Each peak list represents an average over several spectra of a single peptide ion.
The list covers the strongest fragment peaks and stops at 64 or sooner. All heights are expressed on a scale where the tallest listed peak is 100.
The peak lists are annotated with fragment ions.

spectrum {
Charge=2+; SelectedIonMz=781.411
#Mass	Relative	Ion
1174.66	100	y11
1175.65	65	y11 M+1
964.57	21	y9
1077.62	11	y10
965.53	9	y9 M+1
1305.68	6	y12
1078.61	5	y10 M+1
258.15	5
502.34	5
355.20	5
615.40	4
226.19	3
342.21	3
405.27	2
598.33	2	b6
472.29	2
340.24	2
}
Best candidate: AANMPLYQLLGGASR
Conf.: 0.90
Mods: none
Monoisotopic mass: 1560.8082 Da
Source protein: Starvation-sensing protein RspA (rspA, P38104)
Species: Escherichia coli

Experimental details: Organism of origin: Escherichia coli. The method of fragmentation was HCD. Expect fragment mass errors of up to 0.5 m/z.